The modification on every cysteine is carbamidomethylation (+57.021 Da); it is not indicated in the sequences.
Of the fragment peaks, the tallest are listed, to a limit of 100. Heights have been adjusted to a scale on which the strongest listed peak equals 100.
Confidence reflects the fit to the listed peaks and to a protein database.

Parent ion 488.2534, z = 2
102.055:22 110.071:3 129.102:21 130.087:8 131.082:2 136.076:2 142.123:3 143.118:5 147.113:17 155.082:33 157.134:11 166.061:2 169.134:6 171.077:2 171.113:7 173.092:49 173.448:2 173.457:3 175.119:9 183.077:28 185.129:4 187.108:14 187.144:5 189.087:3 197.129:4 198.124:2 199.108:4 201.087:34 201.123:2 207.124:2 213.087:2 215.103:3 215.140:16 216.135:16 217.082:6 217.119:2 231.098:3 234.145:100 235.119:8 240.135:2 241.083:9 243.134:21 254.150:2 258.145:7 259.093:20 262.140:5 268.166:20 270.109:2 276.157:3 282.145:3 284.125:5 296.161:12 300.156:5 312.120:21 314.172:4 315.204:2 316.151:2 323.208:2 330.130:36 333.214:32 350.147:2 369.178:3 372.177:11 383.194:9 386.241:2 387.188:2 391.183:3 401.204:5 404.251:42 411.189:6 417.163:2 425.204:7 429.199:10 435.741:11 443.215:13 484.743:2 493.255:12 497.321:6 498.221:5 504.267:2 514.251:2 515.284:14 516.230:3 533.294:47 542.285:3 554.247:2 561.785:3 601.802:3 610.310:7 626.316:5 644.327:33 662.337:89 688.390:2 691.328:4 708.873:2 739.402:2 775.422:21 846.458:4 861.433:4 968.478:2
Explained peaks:
102.06 → a1
129.10 → y1-H2O
130.09 → y1-NH3
143.12 → int AV-CO
147.11 → y1
157.13 → int AI-CO
171.11 → int AV
173.09 → a2
183.08 → b2-H2O
185.13 → int AI
187.11 → int VS
201.09 → b2
215.14 → int IE-CO
216.14 → y2-H2O
217.12 → y2-NH3
231.10 → int EE-CO
234.15 → y2
241.08 → int EE-H2O
243.13 → int IE
258.15 → y5-H2O^2+
259.09 → int EE
282.15 → int EAV-H2O
296.16 → b3-H2O
300.16 → int EAV
312.12 → int EEA-H2O
314.17 → b3
315.20 → y3-H2O
330.13 → int EEA
333.21 → y3
372.18 → int IEE
386.24 → y4-H2O
387.19 → int EAVS
404.25 → y4
425.20 → b4-H2O
429.20 → int EEAV
443.22 → b4
515.28 → y5-H2O
533.29 → y5
554.25 → b5-H2O
644.33 → y6-H2O
662.34 → y6
775.42 → y7
846.46 → y8
Call: EAIEEAVSK (99%)
Modified residues: none
Calculated monoisotopic mass: 974.4920 Da
Precursor error: +0.2 ppm
Bond coverage: 8 of 8
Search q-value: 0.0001
Organism: Fusobacterium nucleatum
Neutral mass: 974.492 Da
Order taken from the database: none

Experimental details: Sample organism: Fusobacterium nucleatum subsp. nucleatum ATCC 23726. Gel band excision with in-gel trypsin digestion, or reduction/alkylation, acetone precipitation, Lys-C/trypsin digestion of total protein; nanoLC-MS/MS on Orbitrap Fusion ETD with EASY-nLC 1000; MaxQuant label-free quantification. The sample: strain: ATCC 23726; material: cells; genome: NZ_CP028109.1. The proteins were cleaved with trypsin. Fragment spectra were generated by HCD and measured on Orbitrap Fusion.